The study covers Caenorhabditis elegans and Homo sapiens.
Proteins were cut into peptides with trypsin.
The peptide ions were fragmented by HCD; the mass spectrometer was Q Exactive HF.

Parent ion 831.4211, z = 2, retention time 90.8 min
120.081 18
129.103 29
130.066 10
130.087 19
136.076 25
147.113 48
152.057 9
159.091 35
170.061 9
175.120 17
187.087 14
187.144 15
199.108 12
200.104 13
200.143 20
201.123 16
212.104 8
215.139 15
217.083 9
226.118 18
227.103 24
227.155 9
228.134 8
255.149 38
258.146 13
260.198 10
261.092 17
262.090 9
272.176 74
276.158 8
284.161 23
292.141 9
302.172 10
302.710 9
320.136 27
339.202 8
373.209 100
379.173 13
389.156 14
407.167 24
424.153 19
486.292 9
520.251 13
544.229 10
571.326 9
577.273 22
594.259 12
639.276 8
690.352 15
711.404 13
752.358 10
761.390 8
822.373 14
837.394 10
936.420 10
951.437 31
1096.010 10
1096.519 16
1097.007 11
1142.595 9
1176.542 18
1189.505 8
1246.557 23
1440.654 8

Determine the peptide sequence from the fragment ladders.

For precursor m/z 831.4211 and charge 2+: neutral mass 1660.828 Da.

y ions read from the C-terminal end; the starting point is water plus a proton (19.018):
y1 147.113: +128.095 = K
y2 276.158: +129.045 = E
y3 373.209: +97.051 = P
y4 486.292: +113.083 = L/I
y6 711.404: +225.112 = perhaps P + Q (order unknown)
y ion 1142.595: +431.191 = residues not identified by this step
From the last y ion to the intact peptide (MH+): 519.24 = residues not identified by this step

In the b series, reading runs from the N-terminus and begins at a proton (1.007):
b ion 320.136: +319.129 = residues not identified by this step
b ion 407.167: +87.031 = S
b ion 520.251: +113.084 = L/I
b ion 577.273: +57.022 = G
b ion 690.352: +113.079 = L/I
b ion 837.394: +147.042 = M(+15.99)
b ion 951.437: +114.043 = N
b ion 1176.542: +225.105 = perhaps P + Q (order unknown)

Together the steps give {319.129}SLGLM[Oxidation]N{225.105}LPEK, with each open stretch written as its mass. L stands for leucine or isoleucine, which have the same mass.

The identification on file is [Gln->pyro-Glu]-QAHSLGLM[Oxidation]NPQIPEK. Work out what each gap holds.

319.129: [Gln->pyro-Glu]-QAH, 319.128 by calculation
225.105: PQ, 225.111 by calculation
Peptide mass: 1660.824 Da (calculated).

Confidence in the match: 0.99
Peak labels:
y1+ +K 147.113
y2+ +E 276.158
y3+ +P 373.209
y4+ +I 486.292
y6+ +PQ 711.404
y10+ 1142.595
b3+ +[Gln->pyro-Glu]-QAH 320.136
b4+ +S 407.167
b5+ +L 520.251
b6+ +G 577.273
b7+ +L 690.352
b8+ +M[Oxidation] 837.394
b9+ +N 951.437
b11+ +PQ 1176.542
y1-H2O+ 129.103
y1-NH3+ 130.087
y2-H2O+ 258.146
b4-H2O+ 389.156
a3+ 292.141
a4+ 379.173
PQI internal 339.202